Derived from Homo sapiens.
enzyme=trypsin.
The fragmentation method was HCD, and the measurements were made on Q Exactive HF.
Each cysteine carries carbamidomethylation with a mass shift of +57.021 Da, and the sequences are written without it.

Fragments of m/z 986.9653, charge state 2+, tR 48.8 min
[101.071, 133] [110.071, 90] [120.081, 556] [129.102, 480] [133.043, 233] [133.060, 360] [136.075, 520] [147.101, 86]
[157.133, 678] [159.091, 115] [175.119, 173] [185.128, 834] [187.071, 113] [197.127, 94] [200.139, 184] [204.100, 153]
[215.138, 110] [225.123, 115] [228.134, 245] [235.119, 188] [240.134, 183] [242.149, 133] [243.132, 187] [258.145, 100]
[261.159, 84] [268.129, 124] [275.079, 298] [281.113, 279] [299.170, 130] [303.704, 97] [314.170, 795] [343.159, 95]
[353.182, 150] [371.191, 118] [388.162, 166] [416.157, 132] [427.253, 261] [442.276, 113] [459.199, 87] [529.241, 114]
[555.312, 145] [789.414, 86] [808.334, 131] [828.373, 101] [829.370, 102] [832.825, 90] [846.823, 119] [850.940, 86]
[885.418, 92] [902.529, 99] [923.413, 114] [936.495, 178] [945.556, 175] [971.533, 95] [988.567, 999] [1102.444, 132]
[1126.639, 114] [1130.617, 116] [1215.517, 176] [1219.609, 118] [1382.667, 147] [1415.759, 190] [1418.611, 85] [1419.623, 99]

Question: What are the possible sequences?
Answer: AIELQPHFPDAYCNLAN
How sure: firm, 99%

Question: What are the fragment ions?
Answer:
| m/z | ion |
|---|---|
| 185.128 | b2+ |
| 314.170 | b3+ |
| 157.133 | a2+ |
| 120.081 | immonium F |
| 136.075 | immonium Y |
| 133.060 | y1+ |
| 275.079 | internal CN |
| 427.253 | b4+ |
| 228.134 | internal NL |
| 133.043 | immonium C(cam) |
| 235.119 | internal PH |
| 243.132 | internal IE |
| 200.139 | internal NL-CO |
| 936.495 | b8+ |
| 388.162 | internal CNL |
| 204.100 | y2+ |
| 353.182 | internal ELQ-H2O |
| 1382.667 | b12+ |
| 555.312 | b5+ |
| 242.149 | internal LQ |
| 101.071 | immonium Q |
| 808.334 | y7-NH3+ |
| 299.170 | y3-H2O+ |
| 371.191 | internal ELQ |
| 1219.609 | b11+ |
| 225.123 | internal IE-H2O |
| 187.071 | y2-NH3+ |
| 215.138 | internal IE-CO |
| 1419.623 | y12+ isotope |
| 885.418 | b15++ |
| 110.071 | immonium H |
| 459.199 | internal CNLA |
| 1418.611 | y12+ |